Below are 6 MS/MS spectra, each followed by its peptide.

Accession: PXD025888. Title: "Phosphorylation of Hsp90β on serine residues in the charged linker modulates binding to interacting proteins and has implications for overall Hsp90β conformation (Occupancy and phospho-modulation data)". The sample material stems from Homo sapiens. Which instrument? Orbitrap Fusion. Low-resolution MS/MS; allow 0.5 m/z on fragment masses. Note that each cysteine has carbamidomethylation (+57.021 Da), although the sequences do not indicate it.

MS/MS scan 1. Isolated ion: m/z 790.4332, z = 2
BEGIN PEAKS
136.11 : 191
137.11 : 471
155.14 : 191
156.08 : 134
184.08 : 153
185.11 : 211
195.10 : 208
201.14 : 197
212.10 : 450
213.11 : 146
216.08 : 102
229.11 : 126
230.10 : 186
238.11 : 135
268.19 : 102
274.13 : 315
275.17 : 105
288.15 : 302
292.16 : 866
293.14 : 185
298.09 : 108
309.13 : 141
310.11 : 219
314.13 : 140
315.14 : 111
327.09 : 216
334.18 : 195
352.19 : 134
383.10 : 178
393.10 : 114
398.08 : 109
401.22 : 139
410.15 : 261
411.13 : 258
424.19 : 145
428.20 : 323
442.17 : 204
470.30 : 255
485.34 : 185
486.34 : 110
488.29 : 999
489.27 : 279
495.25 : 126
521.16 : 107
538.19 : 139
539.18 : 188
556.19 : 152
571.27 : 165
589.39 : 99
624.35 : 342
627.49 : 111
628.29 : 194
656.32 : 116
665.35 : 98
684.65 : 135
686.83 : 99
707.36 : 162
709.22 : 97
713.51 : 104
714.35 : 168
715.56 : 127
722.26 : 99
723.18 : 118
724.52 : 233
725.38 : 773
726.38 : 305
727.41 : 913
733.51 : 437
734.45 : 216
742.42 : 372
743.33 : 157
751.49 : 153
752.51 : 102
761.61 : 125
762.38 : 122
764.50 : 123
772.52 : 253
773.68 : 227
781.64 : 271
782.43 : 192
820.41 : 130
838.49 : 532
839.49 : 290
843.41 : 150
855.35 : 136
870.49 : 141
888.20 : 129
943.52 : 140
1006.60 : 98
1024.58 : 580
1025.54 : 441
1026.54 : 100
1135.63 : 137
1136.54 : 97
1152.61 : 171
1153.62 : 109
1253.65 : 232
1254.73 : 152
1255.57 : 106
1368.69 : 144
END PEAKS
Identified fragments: 155.14 -> y1 +K(+8) | 292.16 -> y2 +H | 488.29 -> y4 +PV | 624.35 -> y5 +K(+8) | 725.38 -> y6 +T | 838.49 -> y7 +I | 1024.58 -> y8 +W | 1152.61 -> y9 +Q | 1253.65 -> y10 +T | 627.49 -> y10^2 | 1368.69 -> y11 +D | 733.51 -> y12^2 +P | 212.10 -> b2 +NP | 327.09 -> b3 +D | 428.20 -> b4 +T | 556.19 -> b5 +Q | 742.42 -> b6 +W | 855.35 -> b7 +I | 137.11 -> y1-H2O | 274.13 -> y2-H2O | 470.30 -> y4-H2O | 1006.60 -> y8-H2O | 1135.63 -> y9-NH3 | 195.10 -> b2-NH3 | 309.13 -> b3-H2O | 310.11 -> b3-NH3 | 410.15 -> b4-H2O | 538.19 -> b5-H2O | 539.18 -> b5-NH3 | 184.08 -> a2 | 781.64 -> p-H2O^2 | 489.27 -> y4 13C | 726.38 -> y6 13C | 743.33 -> b6 13C | 839.49 -> y7 13C | 1025.54 -> y8 13C | 1136.54 -> y9-NH3 13C | 1153.62 -> y9 13C | 1254.73 -> y10 13C
Plausible peptides: {"NPDTQWITK(+8)PVHK(+8)": 0.99}
Molecular formula: C59[13C]12H110N16[15N]4O20
Species: Homo sapiens
Measured neutral mass: 1578.852 Da
Residues whose order the peaks leave open: P10-V11

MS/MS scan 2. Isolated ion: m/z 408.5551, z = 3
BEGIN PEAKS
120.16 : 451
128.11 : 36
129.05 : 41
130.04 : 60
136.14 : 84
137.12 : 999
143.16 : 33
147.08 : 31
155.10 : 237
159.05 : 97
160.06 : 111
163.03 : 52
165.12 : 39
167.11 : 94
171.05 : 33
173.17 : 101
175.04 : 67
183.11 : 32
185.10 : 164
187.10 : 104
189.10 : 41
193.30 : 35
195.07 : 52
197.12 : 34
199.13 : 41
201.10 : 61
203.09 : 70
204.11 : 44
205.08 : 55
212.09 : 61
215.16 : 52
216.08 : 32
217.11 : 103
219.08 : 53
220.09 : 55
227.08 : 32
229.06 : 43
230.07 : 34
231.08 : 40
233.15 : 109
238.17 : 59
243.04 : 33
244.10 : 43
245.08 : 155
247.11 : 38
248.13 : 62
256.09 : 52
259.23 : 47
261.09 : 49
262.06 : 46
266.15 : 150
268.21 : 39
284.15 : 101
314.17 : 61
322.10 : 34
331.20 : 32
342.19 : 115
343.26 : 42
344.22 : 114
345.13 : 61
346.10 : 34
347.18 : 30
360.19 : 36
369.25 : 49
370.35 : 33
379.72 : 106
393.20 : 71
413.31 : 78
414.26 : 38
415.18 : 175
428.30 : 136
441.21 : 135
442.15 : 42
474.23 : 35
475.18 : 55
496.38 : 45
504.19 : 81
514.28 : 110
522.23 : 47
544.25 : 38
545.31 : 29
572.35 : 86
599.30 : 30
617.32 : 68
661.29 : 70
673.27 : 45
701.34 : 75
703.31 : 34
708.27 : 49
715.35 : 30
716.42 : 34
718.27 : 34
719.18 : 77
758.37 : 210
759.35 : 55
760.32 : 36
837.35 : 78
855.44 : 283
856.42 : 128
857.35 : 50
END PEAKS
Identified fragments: 155.10 -> y1 +K(+8) | 284.15 -> y2 +E | 415.18 -> y3 +M | 514.28 -> y4 +V | 661.29 -> y5 +F | 758.37 -> y6 +P | 379.72 -> y6^2 | 855.44 -> y7 +P | 428.30 -> y7^2 | 233.15 -> b2 +MT | 369.25 -> b3 +K(+8) | 185.10 -> b3^2 | 137.12 -> y1-H2O | 266.15 -> y2-H2O | 205.08 -> a2 | 120.16 -> immonium F | 759.35 -> y6 13C | 856.42 -> y7 13C
Plausible peptides: {"MTK(+8)PPFVMEK(+8)": 0.99}
Molecular formula: C43[13C]12H90N8[15N]4O14S2
Species: Homo sapiens
Measured neutral mass: 1222.643 Da
Residues whose order the peaks leave open: M1-T2

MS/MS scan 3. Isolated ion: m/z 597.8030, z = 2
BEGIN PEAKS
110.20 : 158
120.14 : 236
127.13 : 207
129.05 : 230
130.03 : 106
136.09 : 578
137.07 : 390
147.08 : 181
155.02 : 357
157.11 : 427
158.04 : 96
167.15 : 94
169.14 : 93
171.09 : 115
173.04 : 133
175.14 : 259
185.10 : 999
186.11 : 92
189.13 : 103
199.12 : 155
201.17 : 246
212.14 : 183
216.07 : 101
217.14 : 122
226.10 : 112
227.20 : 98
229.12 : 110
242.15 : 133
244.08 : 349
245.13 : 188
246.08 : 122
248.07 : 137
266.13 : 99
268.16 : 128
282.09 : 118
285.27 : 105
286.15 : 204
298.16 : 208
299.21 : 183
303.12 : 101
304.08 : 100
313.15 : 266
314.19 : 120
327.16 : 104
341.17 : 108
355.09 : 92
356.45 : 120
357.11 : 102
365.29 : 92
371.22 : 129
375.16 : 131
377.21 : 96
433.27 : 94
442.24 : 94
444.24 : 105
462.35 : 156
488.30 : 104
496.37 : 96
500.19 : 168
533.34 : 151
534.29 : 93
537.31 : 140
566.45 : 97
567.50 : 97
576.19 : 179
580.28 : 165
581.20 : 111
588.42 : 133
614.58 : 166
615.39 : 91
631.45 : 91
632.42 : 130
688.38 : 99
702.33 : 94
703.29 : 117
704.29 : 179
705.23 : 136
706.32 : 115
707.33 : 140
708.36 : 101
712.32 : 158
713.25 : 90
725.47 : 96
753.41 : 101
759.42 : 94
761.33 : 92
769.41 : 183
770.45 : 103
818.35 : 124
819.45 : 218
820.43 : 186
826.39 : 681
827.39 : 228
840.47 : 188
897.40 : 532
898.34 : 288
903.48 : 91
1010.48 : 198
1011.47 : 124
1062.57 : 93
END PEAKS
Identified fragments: 371.22 -> y3 +ADR(+10) | 500.19 -> y4 +E | 712.32 -> y6 +PD | 769.41 -> y7 +G | 826.39 -> y8 +G | 897.40 -> y9 +A | 298.16 -> b3 +ALL | 580.28 -> b7 | 157.11 -> a2 | 167.15 -> b2-H2O or y1-H2O | 185.10 -> y1 or b2 | 1010.48 -> y10 or b11 | 713.25 -> y6 13C | 770.45 -> y7 13C | 827.39 -> y8 13C | 898.34 -> y9 13C
Plausible peptides: {"ALLAGGPDEADR(+10)": 0.99}
Molecular formula: C43[13C]6H81N11[15N]4O19
Species: Homo sapiens
Measured neutral mass: 1193.591 Da
Residues whose order the peaks leave open: A1-L3, A10-R12

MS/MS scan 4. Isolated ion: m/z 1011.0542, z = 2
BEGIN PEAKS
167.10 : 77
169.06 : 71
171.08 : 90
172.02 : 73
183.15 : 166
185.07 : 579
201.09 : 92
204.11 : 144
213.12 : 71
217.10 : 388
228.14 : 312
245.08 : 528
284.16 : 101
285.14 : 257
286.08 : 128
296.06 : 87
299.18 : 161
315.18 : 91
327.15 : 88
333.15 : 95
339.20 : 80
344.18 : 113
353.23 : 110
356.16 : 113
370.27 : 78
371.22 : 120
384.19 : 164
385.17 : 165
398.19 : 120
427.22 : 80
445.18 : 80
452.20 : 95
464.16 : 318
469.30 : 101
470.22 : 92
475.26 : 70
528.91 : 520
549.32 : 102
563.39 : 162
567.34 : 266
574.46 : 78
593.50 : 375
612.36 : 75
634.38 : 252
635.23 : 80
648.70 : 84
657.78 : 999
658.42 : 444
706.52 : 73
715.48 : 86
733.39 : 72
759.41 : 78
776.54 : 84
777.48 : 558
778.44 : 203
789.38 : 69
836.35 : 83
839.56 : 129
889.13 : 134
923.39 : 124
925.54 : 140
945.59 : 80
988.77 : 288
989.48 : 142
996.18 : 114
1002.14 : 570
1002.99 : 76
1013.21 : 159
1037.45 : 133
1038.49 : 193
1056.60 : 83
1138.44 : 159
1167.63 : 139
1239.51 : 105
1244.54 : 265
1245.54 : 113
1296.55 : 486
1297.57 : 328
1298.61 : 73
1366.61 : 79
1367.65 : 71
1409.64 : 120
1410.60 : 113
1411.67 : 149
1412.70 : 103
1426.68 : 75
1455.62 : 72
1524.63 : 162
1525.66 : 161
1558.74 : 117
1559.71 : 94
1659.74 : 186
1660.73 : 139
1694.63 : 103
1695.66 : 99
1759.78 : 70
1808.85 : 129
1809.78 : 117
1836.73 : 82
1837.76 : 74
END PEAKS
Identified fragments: 185.07 -> y1 +R(+10) | 284.16 -> y2 +V | 371.22 -> y3 +S | 470.22 -> y4 +V | 567.34 -> y5 +P | 777.48 -> y7 +PL | 1056.60 -> y9 +LR(+10) | 528.91 -> y9^2 | 593.50 -> y10^2 +E | 657.78 -> y11^2 +E | 715.48 -> y12^2 +D | 789.38 -> y13^2 +F | 839.56 -> y14^2 +T | 889.13 -> y15^2 +V | 945.59 -> y16^2 +L | 245.08 -> b2 +ML | 344.18 -> b3 +V | 445.18 -> b4 +T | 836.35 -> b7 +FDE | 1244.54 -> b10 +ELR(+10) | 776.54 -> b13^2 +PLP | 167.10 -> y1-H2O | 353.23 -> y3-H2O | 452.20 -> y4-H2O | 549.32 -> y5-H2O | 759.41 -> y7-H2O | 925.54 -> y8-H2O | 1167.63 -> y10-H2O | 706.52 -> y12-H2O^2 | 1759.78 -> y15-NH3 | 327.15 -> b3-NH3 | 427.22 -> b4-H2O | 574.46 -> b5-H2O | 217.10 -> a2 | 1426.68 -> a12 | 1002.14 -> p-H2O^2 | 778.44 -> y7 13C | 1245.54 -> b10 13C
Plausible peptides: {"MLVTFDEELR(+10)PLPVSVR(+10)": 0.99}
Molecular formula: C78[13C]12H149N15[15N]8O26S
Species: Homo sapiens
Measured neutral mass: 2020.094 Da
Residues whose order the peaks leave open: L9-R10, P11-L12

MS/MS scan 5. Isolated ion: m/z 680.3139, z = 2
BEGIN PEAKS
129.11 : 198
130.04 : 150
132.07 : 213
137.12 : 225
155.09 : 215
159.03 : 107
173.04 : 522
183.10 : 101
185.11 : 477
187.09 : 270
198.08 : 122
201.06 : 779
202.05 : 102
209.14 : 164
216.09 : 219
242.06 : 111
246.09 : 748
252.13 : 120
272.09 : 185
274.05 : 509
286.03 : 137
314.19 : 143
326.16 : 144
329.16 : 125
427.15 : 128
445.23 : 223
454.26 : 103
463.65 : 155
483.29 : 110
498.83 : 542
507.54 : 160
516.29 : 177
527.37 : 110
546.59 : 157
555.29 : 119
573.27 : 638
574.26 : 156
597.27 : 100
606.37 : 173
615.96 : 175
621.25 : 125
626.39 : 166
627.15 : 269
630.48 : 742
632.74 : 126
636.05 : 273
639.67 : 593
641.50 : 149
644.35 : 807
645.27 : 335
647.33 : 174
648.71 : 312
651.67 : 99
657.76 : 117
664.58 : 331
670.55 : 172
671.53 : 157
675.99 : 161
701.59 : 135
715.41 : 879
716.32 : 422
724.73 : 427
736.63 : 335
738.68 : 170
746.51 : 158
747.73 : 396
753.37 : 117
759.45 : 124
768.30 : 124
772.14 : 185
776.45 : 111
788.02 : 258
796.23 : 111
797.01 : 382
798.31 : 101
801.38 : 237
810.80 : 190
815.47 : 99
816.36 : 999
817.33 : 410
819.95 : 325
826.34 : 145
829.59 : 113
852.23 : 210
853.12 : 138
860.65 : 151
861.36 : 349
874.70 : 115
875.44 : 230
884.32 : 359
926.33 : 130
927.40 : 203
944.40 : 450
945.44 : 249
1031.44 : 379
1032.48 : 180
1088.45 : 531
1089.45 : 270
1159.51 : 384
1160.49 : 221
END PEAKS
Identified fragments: 185.11 -> y1 +R(+10) | 314.19 -> y2 +E | 445.23 -> y3 +M | 573.27 -> y5 +GA | 644.35 -> y6 +A | 715.41 -> y7 +A | 816.36 -> y8 +T | 944.40 -> y9 +Q | 1031.44 -> y10 +S | 1088.45 -> y11 +G | 1159.51 -> y12 +A | 201.06 -> b2 +AE | 272.09 -> b3 +A | 329.16 -> b4 +G | 427.15 -> y3-H2O | 555.29 -> y5-H2O | 927.40 -> y9-NH3 | 183.10 -> b2-H2O | 826.34 -> b10-H2O | 173.04 -> a2 | 574.26 -> y5 13C | 817.33 -> y8 13C | 945.44 -> y9 13C | 1032.48 -> y10 13C | 1089.45 -> y11 13C | 1160.49 -> y12 13C
Plausible peptides: {"AEAGSQTAAGAMER(+10)": 0.99}
Molecular formula: C46[13C]6H88N14[15N]4O22S
Species: Homo sapiens
Measured neutral mass: 1358.613 Da
Residues whose order the peaks leave open: A1-E2, G10-A11

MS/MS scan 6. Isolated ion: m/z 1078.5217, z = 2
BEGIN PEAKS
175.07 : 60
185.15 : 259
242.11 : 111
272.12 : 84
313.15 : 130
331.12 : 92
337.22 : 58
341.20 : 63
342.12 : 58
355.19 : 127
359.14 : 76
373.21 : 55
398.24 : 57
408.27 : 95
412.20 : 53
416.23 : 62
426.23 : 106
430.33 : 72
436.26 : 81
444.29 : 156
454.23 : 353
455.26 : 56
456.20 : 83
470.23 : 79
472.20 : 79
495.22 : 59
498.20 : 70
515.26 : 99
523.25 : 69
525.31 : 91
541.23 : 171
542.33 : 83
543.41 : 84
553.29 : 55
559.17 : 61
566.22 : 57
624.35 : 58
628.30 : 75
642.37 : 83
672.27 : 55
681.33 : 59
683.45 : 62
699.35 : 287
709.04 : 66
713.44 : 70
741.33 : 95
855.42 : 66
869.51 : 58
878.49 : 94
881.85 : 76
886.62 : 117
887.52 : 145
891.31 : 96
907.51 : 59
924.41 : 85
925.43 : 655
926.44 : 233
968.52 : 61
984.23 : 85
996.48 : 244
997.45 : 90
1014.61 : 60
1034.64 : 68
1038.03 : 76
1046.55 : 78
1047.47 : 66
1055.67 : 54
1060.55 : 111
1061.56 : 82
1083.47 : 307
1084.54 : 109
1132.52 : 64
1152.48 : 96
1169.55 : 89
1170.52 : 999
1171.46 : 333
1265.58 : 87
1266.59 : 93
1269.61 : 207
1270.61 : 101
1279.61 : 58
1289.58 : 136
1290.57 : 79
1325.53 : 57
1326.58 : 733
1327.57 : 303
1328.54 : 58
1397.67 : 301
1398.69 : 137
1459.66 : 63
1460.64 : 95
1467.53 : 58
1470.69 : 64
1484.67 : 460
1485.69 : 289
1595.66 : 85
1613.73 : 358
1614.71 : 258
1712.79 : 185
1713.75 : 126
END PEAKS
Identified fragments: 454.23 -> y4 | 541.23 -> y5 +S | 642.37 -> y6 +T | 699.35 -> y7 +G | 925.43 -> y9 +PE | 996.48 -> y10 +A | 1083.47 -> y11 +S | 1170.52 -> y12 +S | 1269.61 -> y13 +V | 1326.58 -> y14 +G | 1397.67 -> y15 +A | 1484.67 -> y16 +S | 1613.73 -> y17 +E | 1712.79 -> y18 +V | 272.12 -> b3 +LAS | 373.21 -> b4 +T | 444.29 -> b5 +A | 543.41 -> b6 +V | 672.27 -> b7 +E | 887.52 -> b10 +SAG | 436.26 -> y4-H2O | 523.25 -> y5-H2O | 624.35 -> y6-H2O | 681.33 -> y7-H2O | 907.51 -> y9-H2O | 1152.48 -> y12-H2O | 1595.66 -> y17-H2O | 355.19 -> b4-H2O | 426.23 -> b5-H2O | 525.31 -> b6-H2O | 741.33 -> b8-H2O | 869.51 -> b10-H2O | 968.52 -> b11-H2O | 1055.67 -> b12-H2O | 416.23 -> a5 | 515.26 -> a6 | 1132.52 -> a13 | 185.15 -> y1 or b2 | 455.26 -> y4 13C | 542.33 -> y5 13C | 926.44 -> y9 13C | 997.45 -> y10 13C | 1084.54 -> y11 13C | 1171.46 -> y12 13C | 1270.61 -> y13 13C | 1327.57 -> y14 13C | 1398.69 -> y15 13C | 1485.69 -> y16 13C | 1614.71 -> y17 13C | 1713.75 -> y18 13C
Plausible peptides: {"LASTAVESAGVSSAPEGTSPGDR(+10)": 0.99}
Molecular formula: C81[13C]6H144N22[15N]4O37
Species: Homo sapiens
Measured neutral mass: 2155.029 Da
Residues whose order the peaks leave open: L1-S3, P15-E16, P20-R23